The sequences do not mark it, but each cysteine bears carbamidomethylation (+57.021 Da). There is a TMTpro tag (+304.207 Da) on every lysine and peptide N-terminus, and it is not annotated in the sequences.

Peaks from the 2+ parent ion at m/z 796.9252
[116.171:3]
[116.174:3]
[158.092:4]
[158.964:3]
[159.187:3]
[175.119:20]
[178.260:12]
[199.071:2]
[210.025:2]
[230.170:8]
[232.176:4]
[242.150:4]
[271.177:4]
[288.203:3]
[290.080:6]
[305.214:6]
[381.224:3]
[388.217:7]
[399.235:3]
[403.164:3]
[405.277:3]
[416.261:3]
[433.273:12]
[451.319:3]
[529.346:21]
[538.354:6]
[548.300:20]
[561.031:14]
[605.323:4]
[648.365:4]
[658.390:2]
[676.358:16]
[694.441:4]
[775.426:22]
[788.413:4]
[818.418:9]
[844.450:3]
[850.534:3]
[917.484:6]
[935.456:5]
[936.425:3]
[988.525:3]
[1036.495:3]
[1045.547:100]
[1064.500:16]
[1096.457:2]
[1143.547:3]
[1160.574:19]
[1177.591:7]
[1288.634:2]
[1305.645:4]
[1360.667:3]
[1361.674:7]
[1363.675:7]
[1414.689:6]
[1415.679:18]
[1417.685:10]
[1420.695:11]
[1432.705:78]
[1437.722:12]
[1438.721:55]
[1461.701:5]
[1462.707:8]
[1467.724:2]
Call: QDGAVCELQIR
How sure: very high
Molecular formula: C60[13C]7H114N18[15N]2O22S; Calculated monoisotopic mass: 1591.8313 Da; Error: +2.9 ppm; Protein's organism: Mus musculus; Observed mass: 1591.836 Da; Order not fixed by the main ion series: none
Explained peaks: 158.092 y1-NH3 | 175.119 y1 | 242.150 internal LQ | 271.177 y2-NH3 | 288.203 y2 | 290.080 internal CE | 305.214 cleaved tag | 399.235 y3-NH3 | 403.164 internal CEL | 405.277 a1 | 416.261 y3 | 433.273 b1 | 529.346 y4 | 548.300 b2 | 605.323 b3 | 648.365 a4 | 658.390 y5 | 676.358 b4 | 775.426 b5 | 788.413 parent-NH3++ | 818.418 y6 | 917.484 y7 | 935.456 b6 | 988.525 y8 | 1045.547 y9 | 1064.500 b7 | 1143.547 y10-NH3 | 1160.574 y10 | 1177.591 b8 | 1305.645 b9

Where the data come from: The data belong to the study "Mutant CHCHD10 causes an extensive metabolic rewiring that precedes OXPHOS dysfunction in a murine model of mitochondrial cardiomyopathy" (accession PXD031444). The sample was taken from Mus musculus. Sample conditions: material: heart. enzyme=trypsin. Spectra from Orbitrap Fusion Lumos, fragmentation method HCD.